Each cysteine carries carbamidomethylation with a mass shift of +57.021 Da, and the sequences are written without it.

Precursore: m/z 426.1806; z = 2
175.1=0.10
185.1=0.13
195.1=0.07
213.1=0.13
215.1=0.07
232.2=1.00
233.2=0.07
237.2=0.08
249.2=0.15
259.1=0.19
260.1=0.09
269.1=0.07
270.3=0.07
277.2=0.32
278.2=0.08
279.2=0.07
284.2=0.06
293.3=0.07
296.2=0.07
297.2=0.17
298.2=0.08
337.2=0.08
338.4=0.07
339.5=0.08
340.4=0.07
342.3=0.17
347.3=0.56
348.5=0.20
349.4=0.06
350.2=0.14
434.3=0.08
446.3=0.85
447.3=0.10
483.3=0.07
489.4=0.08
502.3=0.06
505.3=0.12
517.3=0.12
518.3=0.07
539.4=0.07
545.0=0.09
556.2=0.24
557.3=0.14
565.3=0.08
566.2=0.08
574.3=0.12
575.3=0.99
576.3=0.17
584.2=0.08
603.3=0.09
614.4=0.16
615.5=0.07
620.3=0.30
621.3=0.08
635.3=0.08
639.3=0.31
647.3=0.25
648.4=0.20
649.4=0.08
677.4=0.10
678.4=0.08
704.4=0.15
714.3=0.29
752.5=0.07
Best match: M(ox)EEVDGR (prob. 0.99)
Modifications: oxidation on M1
Chemical formula: C32H54N10O15S
Precursor mass error: -2.9 ppm
Bond coverage: 6 of 6
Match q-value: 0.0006
Fragment assignments: 232.2: y2; 575.3: y5; 446.3: y4; 347.3: y3; 277.2: b2; 620.3: b5; 259.1: b2-H2O; 576.3: y5 iso1; 704.4: y6; 249.2: a2; 505.3: b4; 677.4: b6; 175.1: y1; 447.3: y4 iso1; 621.3: b5 iso1

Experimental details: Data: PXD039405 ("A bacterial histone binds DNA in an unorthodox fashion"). The sample: organism: Bdellovibrio bacteriovorus; material: cells; extract: sucrose gradient top fraction (soluble cytosolic proteins); method: LTQ Orbitrap Velos, CID, 120 min stepped gradient. Protein digestion was performed with trypsin. Spectra were acquired by CID fragmentation. MS2 resolution: low (0.5 m/z tolerance).